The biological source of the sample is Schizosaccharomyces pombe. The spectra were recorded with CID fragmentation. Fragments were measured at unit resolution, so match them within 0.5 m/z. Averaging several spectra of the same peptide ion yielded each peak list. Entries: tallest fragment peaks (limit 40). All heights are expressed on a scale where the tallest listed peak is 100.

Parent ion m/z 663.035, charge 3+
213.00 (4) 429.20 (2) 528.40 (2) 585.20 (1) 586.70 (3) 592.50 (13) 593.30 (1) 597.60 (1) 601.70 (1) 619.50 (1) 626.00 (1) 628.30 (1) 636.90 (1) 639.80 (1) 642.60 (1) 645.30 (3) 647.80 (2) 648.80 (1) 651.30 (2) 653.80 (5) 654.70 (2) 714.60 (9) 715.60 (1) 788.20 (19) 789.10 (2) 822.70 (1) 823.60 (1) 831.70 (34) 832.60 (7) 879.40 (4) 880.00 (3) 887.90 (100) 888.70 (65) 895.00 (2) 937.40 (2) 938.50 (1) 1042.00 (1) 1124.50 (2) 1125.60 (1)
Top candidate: LVLSFDEQYPNKPPLVK (fairly high, 90%)
Calculated mass: 1986.0826 Da
Intensity explained: 60%
Backbone bonds with an ion: 6 of 16
Protein match: Ubiquitin-conjugating enzyme E2 2 (rhp6, P23566)
Position in protein: 55-71
Interpreted peaks:
213.00 (4)[b2] 429.20 (2)[?] 528.40 (2)[?] 585.20 (1)[?] 586.70 (3)[?] 592.50 (13)[y10²⁺ or y15³⁺] 593.30 (1)[?] 597.60 (1)[?] 601.70 (1)[?] 619.50 (1)[?] 626.00 (1)[?] 628.30 (1)[?] 636.90 (1)[?] 639.80 (1)[?] 642.60 (1)[?] 645.30 (3)[?] 647.80 (2)[?] 648.80 (1)[?] 651.30 (2)[?] 653.80 (5)[b11²⁺] 654.70 (2)[?] 714.60 (9)[y12²⁺] 715.60 (1)[?] 788.20 (19)[y13²⁺] 789.10 (2)[?] 822.70 (1)[?] 823.60 (1)[?] 831.70 (34)[y14²⁺] 832.60 (7)[?] 879.40 (4)[?] 880.00 (3)[?] 887.90 (100)[y15²⁺] 888.70 (65)[?] 895.00 (2)[?] 937.40 (2)[y16²⁺] 938.50 (1)[?] 1042.00 (1)[?] 1124.50 (2)[?] 1125.60 (1)[?]